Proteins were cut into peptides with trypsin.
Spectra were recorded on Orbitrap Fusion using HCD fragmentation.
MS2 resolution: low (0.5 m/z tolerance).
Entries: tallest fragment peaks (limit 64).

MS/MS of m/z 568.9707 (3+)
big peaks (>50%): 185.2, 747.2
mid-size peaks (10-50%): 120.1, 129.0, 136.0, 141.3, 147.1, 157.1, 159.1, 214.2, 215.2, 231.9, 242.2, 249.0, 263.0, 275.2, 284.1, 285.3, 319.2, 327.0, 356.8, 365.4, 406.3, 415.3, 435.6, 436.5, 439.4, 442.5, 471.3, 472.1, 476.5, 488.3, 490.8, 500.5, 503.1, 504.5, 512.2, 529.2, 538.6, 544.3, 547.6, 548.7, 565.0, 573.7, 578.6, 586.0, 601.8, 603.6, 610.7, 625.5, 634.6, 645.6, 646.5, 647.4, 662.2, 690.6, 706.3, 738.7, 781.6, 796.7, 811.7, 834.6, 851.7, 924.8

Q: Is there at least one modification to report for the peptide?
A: No, nothing to report.

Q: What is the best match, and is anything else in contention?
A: LVLRAEEIDWDAFK - 99%

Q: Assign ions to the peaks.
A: 747.2 -> y12²⁺ | 185.2 -> a2 | 811.7 -> b7 | 120.1 -> immonium F | 147.1 -> y1 | 365.4 -> y3 | 796.7 -> y13²⁺ | 924.8 -> b8 | 159.1 -> immonium W | 781.6 -> y6 | 690.6 -> y11²⁺

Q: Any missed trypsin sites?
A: 1, namely after R4.

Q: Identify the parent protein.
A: 4-hydroxy-3-methylbut-2-enyl diphosphate reductase (ispH, A0A1P8QTY5), residues 270 to 283.

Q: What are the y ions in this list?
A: y1, y3, y6, y11, y12 and y13.

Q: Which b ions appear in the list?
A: b7 and b8.